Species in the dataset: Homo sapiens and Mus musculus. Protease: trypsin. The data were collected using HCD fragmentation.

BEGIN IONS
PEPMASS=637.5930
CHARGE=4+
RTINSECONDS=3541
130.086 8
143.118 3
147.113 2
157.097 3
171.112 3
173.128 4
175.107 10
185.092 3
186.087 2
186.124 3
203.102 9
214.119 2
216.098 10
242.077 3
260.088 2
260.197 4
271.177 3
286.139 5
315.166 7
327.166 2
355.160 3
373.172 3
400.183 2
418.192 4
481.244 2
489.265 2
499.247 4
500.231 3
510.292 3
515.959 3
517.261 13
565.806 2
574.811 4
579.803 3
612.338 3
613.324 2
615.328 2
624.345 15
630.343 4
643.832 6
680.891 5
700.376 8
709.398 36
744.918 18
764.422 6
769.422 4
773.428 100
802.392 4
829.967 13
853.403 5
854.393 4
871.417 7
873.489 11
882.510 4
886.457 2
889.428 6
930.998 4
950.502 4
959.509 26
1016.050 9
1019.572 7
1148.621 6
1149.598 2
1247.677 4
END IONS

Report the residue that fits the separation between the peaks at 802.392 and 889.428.
The gap amounts to 87.036; the matching residue is serine (S) at residue mass 87.032.

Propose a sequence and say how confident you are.
TTTNVLGDSLGAGIVEHLSRHELK (prob. 99%)

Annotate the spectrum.
y1-NH3 (130.09) | internal LG-CO (143.12) | y1 (147.11) | internal LG (171.11) | a2 (175.11) | b2-H2O (185.09) | internal GAG (186.09) | internal NV-CO (186.12) | b2 (203.10) | internal NV (214.12) | internal TN (216.10) | internal GDS-H2O (242.08) | internal GDS (260.09) | y2 (260.20) | b3-H2O (286.14) | internal TNV (315.17) | internal LGDS (373.17) | b4-H2O (400.18) | b4 (418.19) | a5 (489.27) | b5-H2O (499.25) | b5-NH3 (500.23) | y8++ (510.29) | y14+++ (515.96) | b5 (517.26) | y9-H2O++ (565.81) | y9++ (574.81) | b6-H2O (612.34) | b6-NH3 (613.32) | y10++ (624.35) | b6 (630.34) | y11++ (680.89) | y12++ (709.40) | y13++ (744.92) | y14-H2O++ (764.42) | y6 (769.42) | y14++ (773.43) | b8 (802.39) | y15++ (829.97) | b9-H2O (871.42) | y16++ (873.49) | y7 (882.51) | b9 (889.43) | y17++ (931.00) | y18-H2O++ (950.50) | y18++ (959.51) | y19++ (1016.05) | y8 (1019.57) | y9 (1148.62) | y10 (1247.68)